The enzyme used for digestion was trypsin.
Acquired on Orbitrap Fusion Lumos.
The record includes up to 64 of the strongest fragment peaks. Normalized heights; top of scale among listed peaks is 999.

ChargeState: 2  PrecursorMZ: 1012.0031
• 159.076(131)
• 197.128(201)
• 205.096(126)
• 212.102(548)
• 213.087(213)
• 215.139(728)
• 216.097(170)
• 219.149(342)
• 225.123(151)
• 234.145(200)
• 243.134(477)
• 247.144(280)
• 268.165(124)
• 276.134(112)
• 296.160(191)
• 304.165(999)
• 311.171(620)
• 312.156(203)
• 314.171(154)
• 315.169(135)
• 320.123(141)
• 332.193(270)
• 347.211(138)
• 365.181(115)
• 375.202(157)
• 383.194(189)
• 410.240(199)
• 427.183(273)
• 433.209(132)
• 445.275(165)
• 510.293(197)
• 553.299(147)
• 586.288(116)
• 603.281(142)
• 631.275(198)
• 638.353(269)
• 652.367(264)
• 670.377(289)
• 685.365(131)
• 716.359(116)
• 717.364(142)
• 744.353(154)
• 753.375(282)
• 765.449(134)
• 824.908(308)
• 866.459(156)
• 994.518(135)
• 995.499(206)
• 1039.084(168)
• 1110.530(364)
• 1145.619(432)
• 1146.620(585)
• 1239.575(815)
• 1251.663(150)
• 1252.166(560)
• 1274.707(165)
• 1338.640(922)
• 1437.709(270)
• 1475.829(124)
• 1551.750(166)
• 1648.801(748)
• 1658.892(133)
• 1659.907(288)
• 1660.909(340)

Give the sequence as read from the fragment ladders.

Since the precursor at m/z 1012.0031 has charge 2+, its neutral mass is 2021.992 Da.

y fragments, read from the C-terminus, starting with one water and one proton (19.018):
y2 234.145: +215.127 = a gap consistent with K + S
y4 510.293: +276.148 = a gap consistent with L/I + Y
y5 638.353: +128.060 = Q
y6 753.375: +115.022 = D
y7 866.459: +113.084 = L/I
y8 995.499: +129.040 = E
y9 1110.530: +115.031 = D
y10 1239.575: +129.045 = E
y11 1338.640: +99.065 = V
y12 1437.709: +99.069 = V
y13 1551.750: +114.041 = N
y14 1648.801: +97.051 = P
Delta mass, final y ion to intact peptide (MH+): 374.20 = a gap that this step does not resolve

b series, read from the N-terminus, starting from a proton (1.007):
b2 247.144: +246.137 = a gap consistent with F + V
b3 304.165: +57.021 = G
b4 375.202: +71.037 = A
b ion 685.365: +310.163 = a gap that this step does not resolve

Partial sequence: [246.137]GAPNVVEDELDQ[276.148][215.127]. Read L as L or I.

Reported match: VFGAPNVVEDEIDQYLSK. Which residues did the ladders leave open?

246.137 Da is VF, whose residues add up to 246.137.
276.148 Da is YL, whose residues add up to 276.147.
215.127 Da is SK, whose residues add up to 215.127.
Peptide mass: 2021.995 Da (calculated).

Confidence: 99%
What each peak is:
219.149,a2
234.145,y2
247.144,b2
276.134,int. FGA
304.165,b3
311.171,int. PNV
375.202,b4
410.240,int. PNVV
510.293,y4
638.353,y5
685.365,b7
753.375,y6
824.908,y14++
866.459,y7
995.499,y8
1110.530,y9
1239.575,y10
1338.640,y11
1437.709,y12
1551.750,y13
1648.801,y14
Likely co-fragmented peptide: ELASQPDVDGFLVGGASLKPEFVDIINAK (3+), giving b2 243.134, b3 314.171, y3 332.193, y4 445.275, y10 1145.619